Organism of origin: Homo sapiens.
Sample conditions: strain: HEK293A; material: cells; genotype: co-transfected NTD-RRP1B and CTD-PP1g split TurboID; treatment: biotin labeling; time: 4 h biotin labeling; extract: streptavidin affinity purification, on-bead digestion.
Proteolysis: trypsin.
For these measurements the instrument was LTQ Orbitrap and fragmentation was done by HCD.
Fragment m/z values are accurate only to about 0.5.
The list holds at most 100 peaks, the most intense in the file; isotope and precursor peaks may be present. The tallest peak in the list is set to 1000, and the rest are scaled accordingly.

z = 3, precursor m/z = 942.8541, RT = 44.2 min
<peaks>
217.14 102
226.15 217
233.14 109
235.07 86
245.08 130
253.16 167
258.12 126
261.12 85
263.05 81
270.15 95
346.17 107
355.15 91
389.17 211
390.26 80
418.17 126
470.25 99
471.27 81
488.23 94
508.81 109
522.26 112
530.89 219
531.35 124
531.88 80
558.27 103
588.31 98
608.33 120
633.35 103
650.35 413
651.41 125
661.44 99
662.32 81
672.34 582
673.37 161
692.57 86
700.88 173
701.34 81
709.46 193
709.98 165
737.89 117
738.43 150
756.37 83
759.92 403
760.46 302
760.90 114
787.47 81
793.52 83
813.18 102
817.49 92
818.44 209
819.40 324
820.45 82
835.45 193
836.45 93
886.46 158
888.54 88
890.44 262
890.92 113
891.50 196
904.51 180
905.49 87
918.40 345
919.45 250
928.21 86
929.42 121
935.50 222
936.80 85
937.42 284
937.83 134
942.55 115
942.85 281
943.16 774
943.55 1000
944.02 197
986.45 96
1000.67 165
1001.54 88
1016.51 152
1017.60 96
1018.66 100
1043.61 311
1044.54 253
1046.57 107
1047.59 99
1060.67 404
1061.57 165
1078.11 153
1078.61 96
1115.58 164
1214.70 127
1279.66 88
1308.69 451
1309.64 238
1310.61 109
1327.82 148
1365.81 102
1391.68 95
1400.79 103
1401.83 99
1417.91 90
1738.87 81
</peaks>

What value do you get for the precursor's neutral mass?
2825.540 Da, obtained as 3 × (m/z − 1.00728).

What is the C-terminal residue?
That is arginine (R).

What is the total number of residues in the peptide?
It has 23 residues.

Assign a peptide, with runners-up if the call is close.
1. LRAESDFVKFDTPFLPKPLFFRR, confident

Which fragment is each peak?
y5 738.43
y6 835.45
y8 1060.67
y8^2+ 530.89
y11 1417.91
y11^2+ 709.46
y12^2+ 759.92
y14^2+ 890.92
y17^2+ 1078.11
y21^2+ 1279.66
b2 270.15
b4 470.25
b6 672.34
b7 819.40
b8 918.40
b9 1046.57
b11 1308.69
y4-17 608.33
y8-17 1043.61
y11-17 1400.79
b2-17 253.16
b12-18 1391.68
y13^2+ or y6-18 817.49
y6-17 or b14-18^2+ 818.44
b6 13C 673.37
b7 13C 820.45
y6 13C 836.45
b8 13C 919.45
y8-17 13C 1044.54
y8 13C 1061.57
b11 13C 1309.64
y11-17 13C 1401.83

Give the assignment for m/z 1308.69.
m/z 1308.69 is due to b11, that is, the first 11 residues (LRAESDFVKFD), charge 1+.

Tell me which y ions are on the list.
y5, y6, y8, y11, y12, y14, y17 and y21.